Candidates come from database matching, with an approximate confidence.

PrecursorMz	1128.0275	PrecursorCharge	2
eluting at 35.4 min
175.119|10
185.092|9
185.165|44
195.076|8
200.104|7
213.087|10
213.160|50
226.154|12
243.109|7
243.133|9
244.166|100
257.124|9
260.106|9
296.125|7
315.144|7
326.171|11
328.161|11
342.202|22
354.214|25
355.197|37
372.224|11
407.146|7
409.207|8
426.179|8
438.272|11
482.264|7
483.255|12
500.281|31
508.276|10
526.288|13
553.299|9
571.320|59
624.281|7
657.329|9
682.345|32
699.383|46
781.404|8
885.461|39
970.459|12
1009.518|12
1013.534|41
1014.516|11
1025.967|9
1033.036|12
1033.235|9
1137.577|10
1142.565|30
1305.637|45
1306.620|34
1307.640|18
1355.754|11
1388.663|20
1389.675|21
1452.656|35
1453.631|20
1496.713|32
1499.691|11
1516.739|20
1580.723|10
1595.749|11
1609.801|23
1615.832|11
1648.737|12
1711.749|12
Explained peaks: y2 at 244.17, y3 at 372.22, y4 at 500.28, y5 at 571.32, y6 at 699.38, y7 at 885.46, y8 at 1013.53, y9 at 1142.57, y10 at 1305.64, y11 at 1452.66, y12 at 1580.72, y13 at 1711.75, b2 at 213.16, b3 at 342.20, y2-H2O at 226.15, y3-H2O at 354.21, y3-NH3 at 355.20, y4-NH3 at 483.26, y6-NH3 at 682.35, y11-CH4SO at 1388.66, b5-H2O at 526.29, b6-H2O at 657.33, a2 at 185.17, internal QA at 200.10, internal LE at 243.13, internal QQ at 257.12, internal MQ at 260.11, internal QW at 315.14, internal QAQ at 328.16, y11-CH4SO isotope at 1389.68
Likeliest peptide: VLETTMQM(ox)YEQWQAQQPK (0.99)
PTMs: oxidation on M8; Formula: C98H151N25O32S2; Precursor error: +0.3 ppm; Explained intensity: 66%; Bond coverage: 14 of 17; Neutral mass: 2254.040 Da; Stretches of unproven order: V1-L2, P17-K18
Probably co-isolated: TSQNSELNNMQDLVEDYKK, 2+, precursor 1128.53. Ions: y3 at 438.27, y4 at 553.30, y6 at 781.40, y8 at 1009.52, y9 at 1137.58, y12 at 1496.71

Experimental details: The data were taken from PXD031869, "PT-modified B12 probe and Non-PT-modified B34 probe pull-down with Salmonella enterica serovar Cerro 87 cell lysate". Organism: Salmonella enterica subsp. enterica serovar Cerro. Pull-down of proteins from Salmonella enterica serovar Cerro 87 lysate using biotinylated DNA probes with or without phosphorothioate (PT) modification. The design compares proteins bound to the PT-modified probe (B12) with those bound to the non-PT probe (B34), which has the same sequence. Conditions of this sample: strain: Cerro 87; material: cell lysate pull-down; medium: LB; treatment: PT-modified DNA probe B12 pull-down. Protease: trypsin. Instrument used: Q Exactive.